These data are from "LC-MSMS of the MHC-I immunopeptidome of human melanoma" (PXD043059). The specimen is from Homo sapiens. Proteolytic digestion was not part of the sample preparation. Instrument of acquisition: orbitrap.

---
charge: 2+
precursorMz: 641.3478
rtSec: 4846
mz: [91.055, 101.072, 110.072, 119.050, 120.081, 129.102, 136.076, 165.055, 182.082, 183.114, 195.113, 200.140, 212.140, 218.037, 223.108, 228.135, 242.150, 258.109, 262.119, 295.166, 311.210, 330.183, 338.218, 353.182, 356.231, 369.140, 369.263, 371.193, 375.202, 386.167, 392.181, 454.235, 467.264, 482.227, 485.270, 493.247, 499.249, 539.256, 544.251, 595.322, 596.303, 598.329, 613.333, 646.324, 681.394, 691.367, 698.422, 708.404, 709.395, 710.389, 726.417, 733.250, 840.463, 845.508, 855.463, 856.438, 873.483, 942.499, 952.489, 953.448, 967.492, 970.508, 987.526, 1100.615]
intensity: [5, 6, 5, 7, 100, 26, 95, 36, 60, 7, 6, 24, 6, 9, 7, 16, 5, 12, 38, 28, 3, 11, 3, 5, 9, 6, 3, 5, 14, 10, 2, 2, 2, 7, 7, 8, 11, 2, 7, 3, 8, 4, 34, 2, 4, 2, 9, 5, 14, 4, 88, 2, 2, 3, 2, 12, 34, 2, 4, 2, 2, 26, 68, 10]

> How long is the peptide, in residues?
Residues: 10.

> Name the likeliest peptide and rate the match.
* KVQEQIFNLY (prob. 99%)

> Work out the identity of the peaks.
101.072 is immonium Q, 120.081 is immonium F, 136.076 is immonium Y, 182.082 is y1, 200.140 is int(VQ-28), 228.135 is int(VQ), 242.150 is int(QI), 258.109 is int(QE), 262.119 is int(FN), 295.166 is y2, 338.218 is b3-18, 353.182 is int(EQI-18), 356.231 is b3, 371.193 is int(EQI), 375.202 is int(IFN), 386.167 is int(QEQ), 392.181 is y3-17, 467.264 is b4-18, 485.270 is b4, 539.256 is y4-17, 595.322 is b5-18, 596.303 is b5-17, 613.333 is b5, 698.422 is a6, 708.404 is b6-18, 709.395 is b6-17, 726.417 is b6, 873.483 is b7, 970.508 is b8-17, 987.526 is b8, 1100.615 is b9

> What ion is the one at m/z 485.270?
For m/z 485.270, the assignment is b4: the first 4 residues (KVQE), charge 1+.

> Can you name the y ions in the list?
y1 and y2.

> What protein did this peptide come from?
Protein Jade-1 (JADE1, Q6IE81), residues 521 to 530.